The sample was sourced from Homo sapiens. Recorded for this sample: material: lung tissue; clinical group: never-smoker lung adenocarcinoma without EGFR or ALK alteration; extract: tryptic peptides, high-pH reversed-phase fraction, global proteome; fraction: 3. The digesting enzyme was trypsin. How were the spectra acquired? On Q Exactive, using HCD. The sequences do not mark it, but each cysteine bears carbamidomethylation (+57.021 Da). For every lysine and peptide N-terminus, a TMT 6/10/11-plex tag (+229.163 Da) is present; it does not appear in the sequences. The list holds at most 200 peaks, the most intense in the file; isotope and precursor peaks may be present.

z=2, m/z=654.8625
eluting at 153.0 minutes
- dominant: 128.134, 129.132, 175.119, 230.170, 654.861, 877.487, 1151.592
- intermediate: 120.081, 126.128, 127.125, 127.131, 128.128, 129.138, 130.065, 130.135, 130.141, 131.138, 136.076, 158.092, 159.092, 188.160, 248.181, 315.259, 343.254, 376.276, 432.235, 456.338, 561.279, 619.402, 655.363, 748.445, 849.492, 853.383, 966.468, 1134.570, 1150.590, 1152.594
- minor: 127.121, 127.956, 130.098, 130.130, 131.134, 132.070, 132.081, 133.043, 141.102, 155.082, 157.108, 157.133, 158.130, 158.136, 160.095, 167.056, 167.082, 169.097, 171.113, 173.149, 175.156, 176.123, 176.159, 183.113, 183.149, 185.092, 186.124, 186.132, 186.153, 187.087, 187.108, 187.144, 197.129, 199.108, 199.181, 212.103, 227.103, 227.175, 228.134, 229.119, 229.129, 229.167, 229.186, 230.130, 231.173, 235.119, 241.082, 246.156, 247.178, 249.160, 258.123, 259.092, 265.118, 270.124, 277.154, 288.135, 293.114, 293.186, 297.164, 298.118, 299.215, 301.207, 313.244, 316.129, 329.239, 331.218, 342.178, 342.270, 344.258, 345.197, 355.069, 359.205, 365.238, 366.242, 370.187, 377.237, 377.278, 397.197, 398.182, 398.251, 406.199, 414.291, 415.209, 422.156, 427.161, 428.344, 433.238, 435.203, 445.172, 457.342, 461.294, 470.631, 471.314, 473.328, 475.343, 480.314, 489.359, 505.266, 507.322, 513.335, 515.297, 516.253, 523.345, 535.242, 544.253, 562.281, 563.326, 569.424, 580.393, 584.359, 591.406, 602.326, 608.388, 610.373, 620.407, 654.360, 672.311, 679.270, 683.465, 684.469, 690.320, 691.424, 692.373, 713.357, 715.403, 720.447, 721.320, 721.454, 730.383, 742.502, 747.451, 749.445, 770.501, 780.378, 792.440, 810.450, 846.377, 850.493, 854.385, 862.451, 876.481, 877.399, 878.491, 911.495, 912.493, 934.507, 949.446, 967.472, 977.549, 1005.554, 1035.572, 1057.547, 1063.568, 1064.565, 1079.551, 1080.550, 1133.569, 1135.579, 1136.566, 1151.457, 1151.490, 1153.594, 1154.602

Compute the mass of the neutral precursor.
In daltons, 1307.710, from (m/z − 1.00728) × 2.

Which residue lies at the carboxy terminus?
Arginine (R)

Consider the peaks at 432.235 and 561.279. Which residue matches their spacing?
Delta = 129.044; match: glutamate (E) (residue mass 129.043).

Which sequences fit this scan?
1. LLYEEWAR - very strong

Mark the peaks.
{"126.13": "tag reporter", "127.12": "tag reporter", "127.13": "tag reporter", "127.13": "tag reporter", "128.13": "tag reporter", "128.13": "tag reporter", "129.13": "tag reporter", "129.14": "tag reporter", "130.13": "tag reporter", "130.14": "tag reporter", "130.14": "tag reporter", "131.13": "tag reporter", "131.14": "tag reporter", "136.08": "Imm-Y", "157.11": "y1-H2O", "158.09": "y1-NH3", "159.09": "Imm-W", "160.10": "Imm-W M+1", "175.12": "y1", "176.12": "y1 M+1", "229.13": "y2-NH3", "230.13": "int. WA-CO", "230.17": "cleaved tag", "231.17": "cleaved tag M+1", "241.08": "int. EE-H2O", "246.16": "y2", "249.16": "int. LY-CO", "258.12": "int. WA", "259.09": "int. EE", "265.12": "int. YE-CO", "277.15": "int. LY", "288.14": "int. EW-CO", "293.11": "int. YE", "298.12": "int. EW-H2O", "315.26": "a1", "316.13": "int. EW", "343.25": "b1", "344.26": "b1 M+1", "406.20": "int. LYE", "415.21": "y3-NH3", "422.16": "int. YEE", "427.16": "int. EEW-H2O", "428.34": "a2", "432.24": "y3", "433.24": "y3 M+1", "445.17": "int. EEW", "456.34": "b2", "457.34": "b2 M+1", "535.24": "int. LYEE", "544.25": "y4-NH3", "561.28": "y4", "562.28": "y4 M+1", "591.41": "a3", "619.40": "b3", "620.41": "b3 M+1", "654.86": "parent(2+)", "655.36": "parent(2+) M+1", "672.31": "y5-H2O", "690.32": "y5", "720.45": "a4", "721.45": "a4 M+1", "748.45": "b4", "749.45": "b4 M+1", "849.49": "a5", "850.49": "a5 M+1", "853.38": "y6", "854.39": "y6 M+1", "877.49": "b5", "878.49": "b5 M+1", "949.45": "y7-NH3", "966.47": "y7", "967.47": "y7 M+1", "1035.57": "a6", "1063.57": "b6", "1064.57": "b6 M+1"}

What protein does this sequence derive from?
Anoctamin-1 (ANO1, Q5XXA6), residues 300 to 307.

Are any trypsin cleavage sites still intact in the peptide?
None were missed.

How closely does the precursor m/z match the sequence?
Referenced to the computed m/z of 654.8611, the error is +2.1 ppm.

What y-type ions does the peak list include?
y1, y2, y3, y4, y5, y6 and y7.